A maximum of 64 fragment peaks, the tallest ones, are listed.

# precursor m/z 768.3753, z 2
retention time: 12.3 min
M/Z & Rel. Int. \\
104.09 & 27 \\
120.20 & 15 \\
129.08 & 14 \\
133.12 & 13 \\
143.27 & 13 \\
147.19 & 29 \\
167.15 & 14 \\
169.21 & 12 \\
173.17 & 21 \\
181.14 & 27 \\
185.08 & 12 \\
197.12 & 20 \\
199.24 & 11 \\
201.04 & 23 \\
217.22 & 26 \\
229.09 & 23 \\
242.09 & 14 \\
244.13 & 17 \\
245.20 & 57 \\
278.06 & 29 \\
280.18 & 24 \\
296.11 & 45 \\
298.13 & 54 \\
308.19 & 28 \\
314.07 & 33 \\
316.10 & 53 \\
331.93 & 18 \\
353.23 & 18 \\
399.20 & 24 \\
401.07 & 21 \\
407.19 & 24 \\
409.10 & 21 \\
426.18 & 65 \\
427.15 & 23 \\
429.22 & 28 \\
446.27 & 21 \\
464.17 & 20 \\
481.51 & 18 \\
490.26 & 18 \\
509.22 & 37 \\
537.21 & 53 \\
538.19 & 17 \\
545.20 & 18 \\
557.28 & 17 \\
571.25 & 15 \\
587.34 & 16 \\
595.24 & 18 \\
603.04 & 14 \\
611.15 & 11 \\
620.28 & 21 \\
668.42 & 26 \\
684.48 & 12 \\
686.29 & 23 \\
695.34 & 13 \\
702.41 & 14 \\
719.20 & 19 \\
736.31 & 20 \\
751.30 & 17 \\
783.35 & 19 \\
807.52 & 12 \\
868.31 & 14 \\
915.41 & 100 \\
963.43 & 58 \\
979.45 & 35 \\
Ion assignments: 147.19 y1 +K | 278.06 y2 +M | 537.21 y4 +C(+57.02)V | 783.35 y6 +VM(+15.99) | 979.45 y8 +PV | 490.26 y8 2+ | 229.09 b2 +MP | 316.10 b3 +S | 429.22 b4 +L | 557.28 b5 +Q | 129.08 y1-H2O | 298.13 b3-H2O | 736.31 b7-NH3 | 201.04 a2 | 538.19 y4 isotope
Proposed sequence: MPSLQPVVM(+15.99)C(+57.02)VMK (prob. 98%)
Formula: C65H114N16O18S4
Calculated mass: 1534.7380 Da
Precursor mass error: -1.3 ppm
Cleavages seen: 8 of 12
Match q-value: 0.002

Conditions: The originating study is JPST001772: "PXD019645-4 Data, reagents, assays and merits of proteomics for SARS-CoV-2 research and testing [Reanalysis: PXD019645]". Digestion protease: trypsin. Tandem mass spectra were obtained on Orbitrap Fusion Lumos. Fragment m/z values are accurate only to about 0.5.